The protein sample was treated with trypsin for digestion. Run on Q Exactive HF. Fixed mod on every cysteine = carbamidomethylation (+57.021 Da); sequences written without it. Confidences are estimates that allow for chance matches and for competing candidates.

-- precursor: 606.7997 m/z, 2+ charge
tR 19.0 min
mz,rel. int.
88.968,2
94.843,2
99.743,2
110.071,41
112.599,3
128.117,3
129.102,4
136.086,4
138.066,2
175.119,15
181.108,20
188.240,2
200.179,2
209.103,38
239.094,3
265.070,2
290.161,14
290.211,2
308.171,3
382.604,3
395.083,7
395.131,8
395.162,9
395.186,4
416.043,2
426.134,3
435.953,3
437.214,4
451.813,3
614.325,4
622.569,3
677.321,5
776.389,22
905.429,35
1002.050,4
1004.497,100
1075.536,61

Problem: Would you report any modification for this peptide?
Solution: The answer is no.

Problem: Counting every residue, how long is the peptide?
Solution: It contains 11 residues.

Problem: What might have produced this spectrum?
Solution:
1) HAVEVTAQSDR	0.99

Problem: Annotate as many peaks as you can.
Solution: 175.119 y1, 677.321 y6, 776.389 y7, 905.429 y8, 1004.497 y9, 1075.536 y10, 209.103 b2, 308.171 b3, 437.214 b4, 290.161 b3-18, 181.108 a2, 110.071 imm. H

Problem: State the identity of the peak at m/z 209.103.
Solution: That's b2 at m/z 209.103, in other words the first 2 residues (HA), charge 1+.